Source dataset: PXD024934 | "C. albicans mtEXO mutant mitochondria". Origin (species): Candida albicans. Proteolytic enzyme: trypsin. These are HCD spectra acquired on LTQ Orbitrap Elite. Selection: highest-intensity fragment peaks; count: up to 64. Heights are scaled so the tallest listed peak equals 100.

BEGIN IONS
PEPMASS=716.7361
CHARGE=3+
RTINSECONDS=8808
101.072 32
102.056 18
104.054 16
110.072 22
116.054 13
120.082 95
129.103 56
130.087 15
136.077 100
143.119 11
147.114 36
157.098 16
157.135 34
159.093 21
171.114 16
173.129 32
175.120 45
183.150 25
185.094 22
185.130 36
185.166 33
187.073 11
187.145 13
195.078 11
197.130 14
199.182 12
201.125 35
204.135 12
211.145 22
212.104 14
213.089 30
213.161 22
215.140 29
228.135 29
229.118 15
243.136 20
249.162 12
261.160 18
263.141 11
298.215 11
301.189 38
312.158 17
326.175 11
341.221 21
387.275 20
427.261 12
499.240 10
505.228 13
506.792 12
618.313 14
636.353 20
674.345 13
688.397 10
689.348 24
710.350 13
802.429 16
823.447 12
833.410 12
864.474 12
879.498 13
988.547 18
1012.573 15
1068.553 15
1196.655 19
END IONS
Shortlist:
1. AILELTPDVPSPLIAIDENK (99%)
Modified residues: none; Precursor mass error: +6.5 ppm; Explained intensity: 25%; Bonds covered: 11 of 19; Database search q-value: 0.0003; Measured neutral mass: 2147.186 Da
Identified fragments:
* 129.103 = y1-H2O+
* 147.114 = y1+
* 185.130 = b2+
* 157.135 = a2+
* 689.348 = y6+
* 1196.655 = y11+
* 261.160 = y2+
* 102.056 = immonium E
* 802.429 = y7+
* 130.087 = y1-NH3+
* 1012.573 = y9+
* 618.313 = y5+
* 505.228 = y4+
* 506.792 = y9++
* 427.261 = b4+
* 298.215 = b3+